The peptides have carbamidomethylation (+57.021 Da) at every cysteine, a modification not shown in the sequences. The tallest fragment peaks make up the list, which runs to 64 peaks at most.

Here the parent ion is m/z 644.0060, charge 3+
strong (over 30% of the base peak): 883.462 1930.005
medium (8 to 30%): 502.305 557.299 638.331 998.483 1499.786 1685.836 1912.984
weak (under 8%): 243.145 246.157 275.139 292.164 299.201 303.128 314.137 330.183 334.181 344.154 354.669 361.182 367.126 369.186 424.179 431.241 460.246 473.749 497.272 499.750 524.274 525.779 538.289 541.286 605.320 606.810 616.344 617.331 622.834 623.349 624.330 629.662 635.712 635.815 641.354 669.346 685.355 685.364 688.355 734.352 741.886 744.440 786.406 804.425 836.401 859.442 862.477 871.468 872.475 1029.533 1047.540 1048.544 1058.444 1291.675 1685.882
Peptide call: TSGGKPLYKDPTQPVDAR (prob. 0.99)
Formula: C84H136N24O28
From protein: beta-glucosidase (CCNA_03149, A0A0H3CBJ4)
Species: Caulobacter vibrioides
Residues the ladder does not order: T1-S2, P6-L7, A17-R18
Marked peaks: internal-GGK = 243.15 | y2 = 246.16 | internal-YK = 292.16 | b4 = 303.13 | y6-H2O++ = 334.18 | y3-NH3 = 344.15 | y3 = 361.18 | y4 = 460.25 | y9++ = 499.75 | b10++ = 524.27 | y5 = 557.30 | internal-PLYKD = 617.33 | b7-H2O = 623.35 | b7-NH3 = 624.33 | precursor-NH3+++ = 638.33 | b7 = 641.35 | y6 = 685.36 | y13-NH3++ = 741.89 | y7 = 786.41 | b8 = 804.43 | y16++ = 871.47 | y8 = 883.46 | y9 = 998.48 | b10-H2O = 1029.53 | b10 = 1047.54 | y13 = 1499.79 | precursor = 1930.01

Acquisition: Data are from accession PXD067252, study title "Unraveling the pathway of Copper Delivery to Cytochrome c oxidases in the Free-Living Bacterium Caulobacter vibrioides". Species sampled: Caulobacter vibrioides NA1000. Sample conditions: strain: NA1000; material: whole cells. Protease: trypsin. The instrument in this experiment was timsTOF Pro.